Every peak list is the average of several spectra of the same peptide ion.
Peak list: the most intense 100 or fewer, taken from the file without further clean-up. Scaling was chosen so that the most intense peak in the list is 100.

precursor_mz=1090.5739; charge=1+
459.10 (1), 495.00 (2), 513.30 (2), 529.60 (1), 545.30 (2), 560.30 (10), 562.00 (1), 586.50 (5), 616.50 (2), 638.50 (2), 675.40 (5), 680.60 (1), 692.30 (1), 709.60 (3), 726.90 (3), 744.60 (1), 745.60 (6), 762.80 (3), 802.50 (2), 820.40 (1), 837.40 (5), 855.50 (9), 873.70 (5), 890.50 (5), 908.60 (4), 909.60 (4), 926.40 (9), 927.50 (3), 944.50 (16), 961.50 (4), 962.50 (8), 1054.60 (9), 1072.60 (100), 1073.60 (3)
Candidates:
1) EASKDTLQAK [0.99]
Mods: none
Calculated monoisotopic mass: 1089.5666 Da
Matched intensity: 67%
Bonds covered: 4 of 9
Species: Escherichia coli
Order not shown by the fragments: E1-A2, S3-K4, T6-A9
Fragment matches:
- y5, 560.30
- y6, 675.40
- y8, 890.50
- b9, 944.50
- b5-H2O, 513.30
- b8-H2O, 855.50
- b9-H2O, 926.40
- precursor-H2O, 1072.60
- b9-H2O isotope, 927.50

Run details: Organism of origin: Escherichia coli. Fragment ions were generated by CID. Fragment masses are of low resolution, good to about 0.5 m/z.